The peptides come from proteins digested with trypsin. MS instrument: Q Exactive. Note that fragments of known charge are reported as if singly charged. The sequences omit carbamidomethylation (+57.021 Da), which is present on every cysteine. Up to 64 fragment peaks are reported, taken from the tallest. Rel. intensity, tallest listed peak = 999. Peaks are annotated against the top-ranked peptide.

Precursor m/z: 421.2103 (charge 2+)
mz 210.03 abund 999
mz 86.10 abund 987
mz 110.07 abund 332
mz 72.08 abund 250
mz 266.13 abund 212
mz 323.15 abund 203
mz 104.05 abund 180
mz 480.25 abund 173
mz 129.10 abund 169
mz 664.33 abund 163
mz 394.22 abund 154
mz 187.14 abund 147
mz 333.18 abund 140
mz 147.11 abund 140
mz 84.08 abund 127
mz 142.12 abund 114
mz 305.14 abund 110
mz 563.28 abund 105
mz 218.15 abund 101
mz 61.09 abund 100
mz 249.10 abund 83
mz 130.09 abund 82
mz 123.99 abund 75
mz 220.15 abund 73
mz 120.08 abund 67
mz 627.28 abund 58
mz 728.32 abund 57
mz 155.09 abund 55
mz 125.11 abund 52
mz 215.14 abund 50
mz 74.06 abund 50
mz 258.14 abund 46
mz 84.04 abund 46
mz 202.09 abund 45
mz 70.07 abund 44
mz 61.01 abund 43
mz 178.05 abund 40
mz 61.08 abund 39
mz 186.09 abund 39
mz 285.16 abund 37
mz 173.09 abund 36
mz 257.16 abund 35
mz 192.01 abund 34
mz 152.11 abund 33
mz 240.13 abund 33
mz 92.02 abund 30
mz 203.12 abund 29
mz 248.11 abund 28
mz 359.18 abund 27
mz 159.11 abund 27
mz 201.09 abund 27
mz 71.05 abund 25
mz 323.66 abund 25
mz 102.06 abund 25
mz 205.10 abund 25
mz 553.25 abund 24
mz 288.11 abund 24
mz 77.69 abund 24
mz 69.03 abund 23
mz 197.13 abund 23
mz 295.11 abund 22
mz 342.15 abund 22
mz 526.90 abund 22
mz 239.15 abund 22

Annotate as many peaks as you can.
74.06 a1
84.08 immonium K-NH3
86.10 immonium L/I
104.05 immonium M
120.08 immonium F
129.10 y1-H2O
130.09 y1-NH3
147.11 y1
187.14 a2
197.13 b2-H2O
215.14 b2
305.14 y5-H2O 2+
480.25 y4
563.28 y5-CH4SO
627.28 y5

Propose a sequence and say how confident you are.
{"TLM(+15.99)DAFK": "fairly confident"}

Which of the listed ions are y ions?
y1, y4 and y5.

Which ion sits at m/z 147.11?
The signal at m/z 147.11 is annotated y1: the last residue (K), charge 1+.

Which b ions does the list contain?
b2.

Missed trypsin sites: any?
No missed sites.